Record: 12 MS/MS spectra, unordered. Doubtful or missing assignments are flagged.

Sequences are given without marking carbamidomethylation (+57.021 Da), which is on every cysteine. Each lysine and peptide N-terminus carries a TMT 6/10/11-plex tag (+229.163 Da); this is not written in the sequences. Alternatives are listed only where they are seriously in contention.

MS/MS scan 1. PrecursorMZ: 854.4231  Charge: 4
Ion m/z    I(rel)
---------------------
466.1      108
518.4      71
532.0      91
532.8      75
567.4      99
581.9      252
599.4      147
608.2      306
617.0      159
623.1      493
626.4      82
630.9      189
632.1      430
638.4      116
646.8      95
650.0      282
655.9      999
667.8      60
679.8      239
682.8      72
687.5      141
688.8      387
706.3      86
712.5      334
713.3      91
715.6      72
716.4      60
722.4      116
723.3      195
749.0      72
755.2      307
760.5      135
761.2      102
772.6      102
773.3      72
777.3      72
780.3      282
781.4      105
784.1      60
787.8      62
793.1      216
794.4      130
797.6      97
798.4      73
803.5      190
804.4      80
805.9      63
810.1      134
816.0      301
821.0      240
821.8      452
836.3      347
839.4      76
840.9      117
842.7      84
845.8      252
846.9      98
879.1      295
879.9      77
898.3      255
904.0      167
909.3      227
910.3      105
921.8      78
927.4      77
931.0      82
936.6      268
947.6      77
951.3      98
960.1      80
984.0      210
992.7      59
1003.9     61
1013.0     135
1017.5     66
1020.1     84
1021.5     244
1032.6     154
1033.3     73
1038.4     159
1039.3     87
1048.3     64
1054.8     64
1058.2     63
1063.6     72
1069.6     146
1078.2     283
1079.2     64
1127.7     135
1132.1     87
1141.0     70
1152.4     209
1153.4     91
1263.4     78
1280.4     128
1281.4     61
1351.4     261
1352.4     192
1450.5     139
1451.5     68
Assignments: 466.1: y_3 +YQR, 608.2: y_5 +AA, 723.3: y_6 +D, 780.3: y_7 +G, 909.3: y_8 +E, 1038.4: y_9 +E, 1152.4: y_10 +N, 1280.4: y_11 +Q, 1351.4: y_12 +A, 1450.5: y_13 +V, 761.2: y_14²⁺ +A, 1078.2: y_20²⁺, 1127.7: y_21²⁺ +V, 630.9: b_9²⁺, 687.5: b_10²⁺ +L, 947.6: b_15²⁺, 632.1: b_15³⁺, 655.9: b_16³⁺ +A, 1032.6: b_17²⁺ +V, 688.8: b_17³⁺, 712.5: b_18³⁺ +A, 1132.1: b_19²⁺ +Q, 755.2: b_19³⁺, 836.3: b_21³⁺ +NE, 1263.4: y_11-NH3, 1063.6: b_8-H3PO4, 638.4: b_10-H3PO4²⁺, 623.1: b_16-H3PO4³⁺, 821.8: b_13²⁺ or y_23³⁺, 936.6: y_17²⁺ or b_24³⁺, 781.4: y_7 13C, 910.3: y_8 13C, 1039.3: y_9 13C, 1153.4: y_10 13C, 1281.4: y_11 13C, 1352.4: y_12 13C, 1451.5: y_13 13C
Potential peptides:
* RLSGT(+79.97)EAHVLGLVNHAVAQNEEGDAAYQR (tentative, 50%)
* RLS(+79.97)GTEAHVLGLVNHAVAQNEEGDAAYQR (tentative, 50%)

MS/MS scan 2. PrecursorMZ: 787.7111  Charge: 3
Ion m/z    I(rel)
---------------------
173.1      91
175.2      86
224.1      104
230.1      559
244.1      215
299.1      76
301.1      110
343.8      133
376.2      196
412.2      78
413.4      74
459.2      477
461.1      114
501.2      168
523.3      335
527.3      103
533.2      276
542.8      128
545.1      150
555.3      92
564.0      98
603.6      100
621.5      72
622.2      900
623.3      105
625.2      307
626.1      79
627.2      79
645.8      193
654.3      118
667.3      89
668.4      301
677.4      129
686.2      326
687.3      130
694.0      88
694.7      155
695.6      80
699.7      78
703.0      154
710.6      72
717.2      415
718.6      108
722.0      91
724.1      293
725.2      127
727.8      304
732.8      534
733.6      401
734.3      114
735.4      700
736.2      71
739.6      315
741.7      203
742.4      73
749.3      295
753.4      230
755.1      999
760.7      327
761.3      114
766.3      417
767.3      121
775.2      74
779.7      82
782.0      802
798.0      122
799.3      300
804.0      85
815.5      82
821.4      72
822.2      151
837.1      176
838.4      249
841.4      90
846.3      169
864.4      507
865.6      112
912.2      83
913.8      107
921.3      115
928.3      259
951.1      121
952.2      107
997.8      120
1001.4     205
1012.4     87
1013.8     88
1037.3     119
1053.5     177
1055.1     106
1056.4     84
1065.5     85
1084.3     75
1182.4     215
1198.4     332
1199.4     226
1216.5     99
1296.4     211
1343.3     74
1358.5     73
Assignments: 376.2: y_1 +K, 523.3: y_2 +M(+15.99), 686.2: y_3 +Y, 343.8: y_3²⁺, 799.3: y_4 +I, 928.3: y_5 +E, 1065.5: y_6 +H, 533.2: y_6²⁺, 761.3: y_10²⁺, 625.2: b_3 +S(+79.97)LD, 1182.4: b_9, 1296.4: b_10 +N, 717.2: b_11²⁺ +H, 838.4: b_13²⁺ +EI, 412.2: b_2-H3PO4, 742.4: b_6-H3PO4, 822.2: b_6-H2O, 841.4: b_7-H3PO4, 921.3: b_7-H2O, 1084.3: b_9-H3PO4, 542.8: b_9-H3PO4²⁺, 1198.4: b_10-H3PO4, 668.4: b_11-H3PO4²⁺, 732.8: b_12-H3PO4²⁺, 527.3: b_8²⁺ or b_3-H3PO4, 755.1: p-H3PO4³⁺, 626.1: b_3 13C, 687.3: y_3 13C, 1199.4: b_10-H3PO4 13C
Potential peptides:
* S(+79.97)LDGASVNENHEIYM(+15.99)K (confident, 98%)
Error: -0.4 ppm
Cleavages seen: 9 of 15
Order not shown by the fragments: S1-D3, G4-S6, V7-E9

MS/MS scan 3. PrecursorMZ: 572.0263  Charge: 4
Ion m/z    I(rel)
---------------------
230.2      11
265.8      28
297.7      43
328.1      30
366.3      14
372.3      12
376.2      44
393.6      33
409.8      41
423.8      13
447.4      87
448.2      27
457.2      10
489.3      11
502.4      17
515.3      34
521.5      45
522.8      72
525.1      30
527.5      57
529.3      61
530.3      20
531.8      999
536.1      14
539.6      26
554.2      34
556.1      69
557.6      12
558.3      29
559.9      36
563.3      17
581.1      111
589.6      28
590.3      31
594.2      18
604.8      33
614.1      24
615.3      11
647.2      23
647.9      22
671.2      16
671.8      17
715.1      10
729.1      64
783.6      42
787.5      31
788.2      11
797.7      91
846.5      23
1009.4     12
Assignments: 376.2: y_1 +K, 447.4: y_2 +A, 297.7: y_3²⁺ +M(+15.99), 521.5: y_6²⁺ +FYH, 515.3: b_3 +DVA, 554.2: b_7²⁺, 787.5: y_10-H3PO4²⁺, 1009.4: b_7-H3PO4, 647.2: b_9-H3PO4²⁺, 729.1: b_10-H3PO4²⁺, 797.7: b_11-H3PO4²⁺, 531.8: b_11-H3PO4³⁺, 448.2: y_2 13C
Potential peptides:
* DVAVS(+79.97)YYHFYHM(+15.99)AK (confident, 99%)
Error: -1.4 ppm
Cleavages seen: 6 of 13
Order not shown by the fragments: D1-A3, V4-Y7, F9-H11

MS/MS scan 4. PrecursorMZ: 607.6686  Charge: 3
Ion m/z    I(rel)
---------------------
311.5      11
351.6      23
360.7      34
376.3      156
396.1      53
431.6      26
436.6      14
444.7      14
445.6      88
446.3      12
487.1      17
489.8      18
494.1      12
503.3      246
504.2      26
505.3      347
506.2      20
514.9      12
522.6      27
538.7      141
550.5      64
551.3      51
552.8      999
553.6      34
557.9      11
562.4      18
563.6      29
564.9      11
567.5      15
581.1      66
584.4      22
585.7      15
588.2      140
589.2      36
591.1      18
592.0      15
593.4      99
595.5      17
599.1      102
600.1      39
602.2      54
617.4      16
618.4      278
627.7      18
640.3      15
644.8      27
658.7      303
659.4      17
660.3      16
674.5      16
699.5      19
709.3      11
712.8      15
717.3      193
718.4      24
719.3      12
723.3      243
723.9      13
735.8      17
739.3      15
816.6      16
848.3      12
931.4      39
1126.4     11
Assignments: 376.3: y_1 +K, 505.3: y_2 +E, 618.4: y_3 +L, 717.3: y_4 +V, 931.4: y_6 +DV, 360.7: b_4²⁺, 396.1: b_5²⁺ +A, 445.6: b_6²⁺ +V, 503.3: b_7²⁺ +D, 552.8: b_8²⁺ +V, 602.2: b_9²⁺ +V, 658.7: b_10²⁺ +L, 723.3: b_11²⁺ +E, 593.4: b_9-H2O²⁺, 506.2: y_2 13C, 718.4: y_4 13C
Potential peptides:
* S(+79.97)VSHAVDVVLEK (leaning, 80%)
* SVS(+79.97)HAVDVVLEK (doubtful, 20%)

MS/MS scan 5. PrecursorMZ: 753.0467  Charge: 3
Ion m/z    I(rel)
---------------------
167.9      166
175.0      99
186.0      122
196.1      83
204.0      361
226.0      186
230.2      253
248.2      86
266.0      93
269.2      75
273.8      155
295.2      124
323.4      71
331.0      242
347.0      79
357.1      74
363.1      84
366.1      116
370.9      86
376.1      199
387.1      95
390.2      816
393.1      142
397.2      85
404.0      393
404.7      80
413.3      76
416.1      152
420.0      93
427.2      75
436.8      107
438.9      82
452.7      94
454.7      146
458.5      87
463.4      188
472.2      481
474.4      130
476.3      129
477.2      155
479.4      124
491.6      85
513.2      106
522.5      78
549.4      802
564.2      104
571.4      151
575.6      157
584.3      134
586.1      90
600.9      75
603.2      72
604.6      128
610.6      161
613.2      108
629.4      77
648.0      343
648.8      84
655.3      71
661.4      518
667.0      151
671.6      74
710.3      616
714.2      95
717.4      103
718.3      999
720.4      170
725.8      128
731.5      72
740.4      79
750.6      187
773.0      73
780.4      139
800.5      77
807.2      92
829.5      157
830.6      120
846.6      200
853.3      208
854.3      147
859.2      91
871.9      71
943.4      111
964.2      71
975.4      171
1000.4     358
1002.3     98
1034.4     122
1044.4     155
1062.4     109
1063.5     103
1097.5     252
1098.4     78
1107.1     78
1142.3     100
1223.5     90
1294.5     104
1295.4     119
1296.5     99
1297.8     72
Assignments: 376.1: y_1 +K, 477.2: y_2 +T, 564.2: y_3 +S, 661.4: y_4 +P, 718.3: y_5 +G, 943.4: y_7 +PQ, 472.2: y_7²⁺, 1000.4: y_8 +G, 1097.5: y_9 +P, 549.4: y_9²⁺, 725.8: y_13²⁺, 416.1: b_2 +DA, 513.2: b_3 +P, 584.3: b_4 +A, 1002.3: b_8, 629.4: b_11²⁺ +ASP, 710.3: b_6-H3PO4, 975.4: b_9-H3PO4, 720.4: p-H3PO4³⁺, 1098.4: y_9 13C
Potential peptides:
* DAPAGS(+79.97)PPASPGPQGPSTK (confident, 99%)
Error: -0.5 ppm
Cleavages seen: 13 of 18
Order not shown by the fragments: D1-A2, G5-S6, A9-S10, P13-Q14

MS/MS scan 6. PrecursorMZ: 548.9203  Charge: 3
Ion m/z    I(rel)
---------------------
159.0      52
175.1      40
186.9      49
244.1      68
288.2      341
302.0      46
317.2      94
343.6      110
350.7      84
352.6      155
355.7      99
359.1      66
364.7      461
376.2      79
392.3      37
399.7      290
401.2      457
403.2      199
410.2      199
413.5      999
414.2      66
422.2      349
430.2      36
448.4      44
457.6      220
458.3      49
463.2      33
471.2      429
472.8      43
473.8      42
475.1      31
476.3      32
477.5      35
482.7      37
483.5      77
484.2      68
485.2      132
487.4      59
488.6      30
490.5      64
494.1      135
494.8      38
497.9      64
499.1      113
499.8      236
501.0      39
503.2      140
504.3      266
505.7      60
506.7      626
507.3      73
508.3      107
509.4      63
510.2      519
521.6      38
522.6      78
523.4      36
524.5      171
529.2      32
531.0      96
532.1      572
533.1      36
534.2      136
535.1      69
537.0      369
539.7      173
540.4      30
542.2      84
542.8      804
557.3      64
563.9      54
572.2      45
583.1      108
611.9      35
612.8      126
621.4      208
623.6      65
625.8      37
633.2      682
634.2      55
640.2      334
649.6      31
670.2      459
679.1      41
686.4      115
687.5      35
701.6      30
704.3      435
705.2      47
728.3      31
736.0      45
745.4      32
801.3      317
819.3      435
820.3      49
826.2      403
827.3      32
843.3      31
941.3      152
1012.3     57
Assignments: 175.1: y_1 +R, 288.2: y_2 +L, 403.2: y_3 +D, 633.2: y_5 +TE, 704.3: y_6 +A, 352.6: y_6²⁺, 819.3: y_7 +D, 410.2: y_7²⁺, 503.2: y_8²⁺ +W, 484.2: b_2 +SS(+79.97), 583.1: b_3 +V, 640.2: b_4 +G, 826.2: b_5 +W, 941.3: b_6 +D, 471.2: b_6²⁺, 1012.3: b_7 +A, 506.7: b_7²⁺, 343.6: y_6-H2O²⁺, 494.1: y_8-H2O²⁺, 485.2: b_3-H3PO4, 542.2: b_4-H3PO4, 728.3: b_5-H3PO4, 843.3: b_6-H3PO4, 422.2: b_6-H3PO4²⁺, 457.6: b_7-H3PO4²⁺, 508.3: b_8-H3PO4²⁺, 612.8: b_9-H2O²⁺, 670.2: b_10-H2O²⁺, 317.2: b_1 or y_5²⁺, 532.1: y_4 or y_9²⁺, 542.8: p-H2O³⁺, 159.0: immonium W, 634.2: y_5 13C, 705.2: y_6 13C, 820.3: y_7 13C, 827.3: b_5 13C
Potential peptides:
* SS(+79.97)VGWDATEDLR (leaning, 65%)
* S(+79.97)SVGWDATEDLR (doubtful, 35%)

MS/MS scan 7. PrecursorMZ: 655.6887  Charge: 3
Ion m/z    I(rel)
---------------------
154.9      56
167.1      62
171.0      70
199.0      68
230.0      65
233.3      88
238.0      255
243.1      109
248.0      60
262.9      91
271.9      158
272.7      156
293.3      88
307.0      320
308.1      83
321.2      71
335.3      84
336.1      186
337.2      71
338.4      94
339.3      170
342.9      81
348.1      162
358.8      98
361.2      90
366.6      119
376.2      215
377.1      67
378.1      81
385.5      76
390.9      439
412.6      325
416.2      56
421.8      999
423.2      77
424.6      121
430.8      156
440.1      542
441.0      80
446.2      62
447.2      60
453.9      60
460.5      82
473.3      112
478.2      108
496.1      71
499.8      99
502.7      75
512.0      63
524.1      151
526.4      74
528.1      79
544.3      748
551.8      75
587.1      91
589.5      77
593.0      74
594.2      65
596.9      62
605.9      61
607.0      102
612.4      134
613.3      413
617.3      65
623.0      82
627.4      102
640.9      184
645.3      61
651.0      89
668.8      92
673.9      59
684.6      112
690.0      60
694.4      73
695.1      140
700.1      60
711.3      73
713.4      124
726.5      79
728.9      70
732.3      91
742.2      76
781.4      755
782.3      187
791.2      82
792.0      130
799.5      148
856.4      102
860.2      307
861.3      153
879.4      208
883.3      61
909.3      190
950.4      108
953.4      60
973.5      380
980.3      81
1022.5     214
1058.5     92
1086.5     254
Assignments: 376.2: y_1 +K, 544.3: y_3 +PA, 782.3: y_5 +AS(+79.97), 879.4: y_6 +P, 440.1: y_6²⁺, 612.4: b_4, 713.4: b_5 +T, 860.2: b_6 +M(+15.99), 973.5: b_7 +L, 1086.5: b_8 +L, 526.4: y_3-H2O, 613.3: y_4-H3PO4, 781.4: y_6-H3PO4, 478.2: b_7-H2O²⁺, 307.0: y_4-H3PO4²⁺ or b_4²⁺, 623.0: p-H3PO4³⁺, 377.1: y_1 13C, 861.3: b_6 13C
Potential peptides:
* SPPTTM(+15.99)LLPAS(+79.97)PAK (confident, 99%)
Error: -0.9 ppm
Cleavages seen: 8 of 13
Order not shown by the fragments: S1-T4, A10-S11, P12-A13

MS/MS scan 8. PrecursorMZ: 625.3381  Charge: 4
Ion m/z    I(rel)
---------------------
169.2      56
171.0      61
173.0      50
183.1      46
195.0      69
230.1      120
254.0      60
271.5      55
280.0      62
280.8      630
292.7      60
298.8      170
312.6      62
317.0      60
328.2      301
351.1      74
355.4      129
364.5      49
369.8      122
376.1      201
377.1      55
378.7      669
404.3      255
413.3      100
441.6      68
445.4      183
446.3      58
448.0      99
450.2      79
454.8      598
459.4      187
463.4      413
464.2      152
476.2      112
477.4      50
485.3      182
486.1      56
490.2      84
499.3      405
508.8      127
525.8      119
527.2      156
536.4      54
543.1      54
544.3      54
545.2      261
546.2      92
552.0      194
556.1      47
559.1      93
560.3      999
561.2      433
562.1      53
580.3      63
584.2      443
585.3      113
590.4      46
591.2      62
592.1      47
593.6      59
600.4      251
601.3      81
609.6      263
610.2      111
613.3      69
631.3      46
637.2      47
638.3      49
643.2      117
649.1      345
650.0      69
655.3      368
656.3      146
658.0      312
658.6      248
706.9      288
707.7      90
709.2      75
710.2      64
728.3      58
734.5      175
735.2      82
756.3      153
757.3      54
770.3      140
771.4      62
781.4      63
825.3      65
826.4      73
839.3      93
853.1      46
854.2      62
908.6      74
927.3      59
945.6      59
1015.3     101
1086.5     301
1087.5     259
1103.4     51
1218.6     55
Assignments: 376.1: y_1 +K, 463.4: y_2 +S, 560.3: y_3 +P, 280.8: y_3²⁺, 770.3: y_5 +PL, 1218.6: y_9, 658.6: y_10²⁺ +P, 706.9: y_11²⁺ +P, 485.3: b_3 +SPA, 584.2: b_4 +V, 655.3: b_5 +A, 328.2: b_5²⁺, 756.3: b_6 +T, 378.7: b_6²⁺, 1015.3: b_9 +STA, 1086.5: b_10 +A, 781.4: b_15²⁺, 377.1: y_1 13C, 486.1: b_3 13C, 561.2: y_3 13C, 585.3: b_4 13C, 757.3: b_6 13C, 771.4: y_5 13C, 1087.5: b_10 13C
Potential peptides:
* SPAVATSTAAPPPPSS(+79.97)PLPSK (fairly confident, 90%)
* SPAVATSTAAPPPPS(+79.97)SPLPSK (doubtful, 10%)
Error: -0.1 ppm
Cleavages seen: 13 of 20
Order not shown by the fragments: S1-A3, S7-A9, P13-S15, P17-L18

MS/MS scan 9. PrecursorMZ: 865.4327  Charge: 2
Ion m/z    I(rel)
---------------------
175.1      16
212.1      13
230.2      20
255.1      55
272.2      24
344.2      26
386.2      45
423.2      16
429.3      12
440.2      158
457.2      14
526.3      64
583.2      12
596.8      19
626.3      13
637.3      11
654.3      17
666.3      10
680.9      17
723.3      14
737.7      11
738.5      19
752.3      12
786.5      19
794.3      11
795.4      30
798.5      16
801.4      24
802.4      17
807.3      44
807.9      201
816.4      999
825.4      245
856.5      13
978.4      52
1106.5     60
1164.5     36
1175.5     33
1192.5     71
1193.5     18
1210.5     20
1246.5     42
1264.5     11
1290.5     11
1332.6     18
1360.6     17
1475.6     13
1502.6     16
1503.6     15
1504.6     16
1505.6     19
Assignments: 175.1: y_1 +R, 272.2: y_2 +P, 666.3: y_6, 978.4: y_10, 1106.5: y_12 +GA, 386.2: b_1 +R, 255.1: y_2-NH3, 1175.5: y_13-H3PO4, 1246.5: y_14-H3PO4, 526.3: b_3-H3PO4, 583.2: b_4-H3PO4, 654.3: b_5-H3PO4, 1192.5: b_11-H3PO4, 1360.6: b_13-H3PO4, 440.2: y_4 or b_2-NH3, 816.4: p-H3PO4²⁺, 1193.5: b_11-H3PO4 13C
Potential peptides:
* RAS(+79.97)GAPSAGPEPAPR (confident, 99%)
Error: -0.2 ppm
Cleavages seen: 6 of 14
Order not shown by the fragments: A2-S3, G4-A5, P6-G9, P10-A13

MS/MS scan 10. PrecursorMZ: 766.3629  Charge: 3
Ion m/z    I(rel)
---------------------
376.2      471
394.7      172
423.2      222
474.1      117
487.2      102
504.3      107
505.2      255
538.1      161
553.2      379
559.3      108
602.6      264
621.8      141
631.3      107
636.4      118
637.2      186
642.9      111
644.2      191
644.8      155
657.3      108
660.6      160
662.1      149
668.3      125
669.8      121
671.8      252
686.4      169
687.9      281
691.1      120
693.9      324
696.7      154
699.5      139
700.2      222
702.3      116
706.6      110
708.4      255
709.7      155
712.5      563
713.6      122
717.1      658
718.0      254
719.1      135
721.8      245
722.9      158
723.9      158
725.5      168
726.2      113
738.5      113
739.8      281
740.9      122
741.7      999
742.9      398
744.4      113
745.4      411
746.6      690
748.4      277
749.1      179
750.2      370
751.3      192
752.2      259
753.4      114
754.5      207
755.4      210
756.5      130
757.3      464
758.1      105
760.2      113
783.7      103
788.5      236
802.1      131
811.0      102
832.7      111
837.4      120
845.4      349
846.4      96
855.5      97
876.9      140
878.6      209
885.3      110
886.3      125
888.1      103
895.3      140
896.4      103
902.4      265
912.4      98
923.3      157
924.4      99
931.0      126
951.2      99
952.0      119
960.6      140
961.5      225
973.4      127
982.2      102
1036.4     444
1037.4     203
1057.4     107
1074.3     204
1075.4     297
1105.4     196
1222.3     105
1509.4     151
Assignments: 376.2: y_1 +K, 505.2: y_2 +E, 788.5: y_4 +PW, 394.7: y_4²⁺, 845.4: y_5 +G, 1075.4: y_7 +DD, 538.1: y_7²⁺, 687.9: y_10²⁺ +ISV, 752.2: y_11²⁺ +E, 923.3: b_5, 1036.4: b_6 +I, 755.4: b_11²⁺, 961.5: b_14²⁺ +PWE, 487.2: y_2-H2O, 1105.4: b_7-H2O, 553.2: b_7-H2O²⁺, 912.4: b_14-H3PO4²⁺, 895.3: a_5, 631.3: y_9²⁺ or b_3, 846.4: y_5 13C, 924.4: b_5 13C, 1037.4: b_6 13C
Potential peptides:
* AS(+79.97)YYEISVDDGPWEK (leaning, 75%)
* ASYY(+79.97)EISVDDGPWEK (doubtful, 10%)
* ASY(+79.97)YEISVDDGPWEK (doubtful, 10%)

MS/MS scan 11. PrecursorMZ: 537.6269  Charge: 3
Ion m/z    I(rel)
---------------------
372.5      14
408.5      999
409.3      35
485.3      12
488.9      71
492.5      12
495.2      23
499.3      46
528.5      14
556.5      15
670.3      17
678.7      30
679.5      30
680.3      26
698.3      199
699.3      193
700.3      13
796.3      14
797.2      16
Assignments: 796.3: y_7, 408.5: b_3²⁺ +KLD, 698.3: y_7-H3PO4
Potential peptides:
* KLDPAQSAS(+79.97)R (tentative, 50%)
* KLDPAQS(+79.97)ASR (tentative, 45%)

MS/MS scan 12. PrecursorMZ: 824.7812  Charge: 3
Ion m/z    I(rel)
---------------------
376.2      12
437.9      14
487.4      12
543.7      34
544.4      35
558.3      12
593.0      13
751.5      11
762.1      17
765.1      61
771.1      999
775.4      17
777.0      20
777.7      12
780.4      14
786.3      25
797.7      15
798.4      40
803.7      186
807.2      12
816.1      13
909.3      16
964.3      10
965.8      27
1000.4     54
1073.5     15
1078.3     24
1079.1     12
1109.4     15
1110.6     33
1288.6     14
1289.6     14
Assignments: nothing assigned
Potential peptides: unassigned

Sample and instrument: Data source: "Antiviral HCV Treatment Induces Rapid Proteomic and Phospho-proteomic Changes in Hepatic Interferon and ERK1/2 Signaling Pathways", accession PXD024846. Species sampled: Homo sapiens. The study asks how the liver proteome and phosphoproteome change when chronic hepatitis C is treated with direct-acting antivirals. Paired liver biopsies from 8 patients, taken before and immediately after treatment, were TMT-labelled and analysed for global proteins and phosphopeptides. Analysis was carried out on Orbitrap Fusion. Low-resolution MS/MS; allow 0.5 m/z on fragment masses.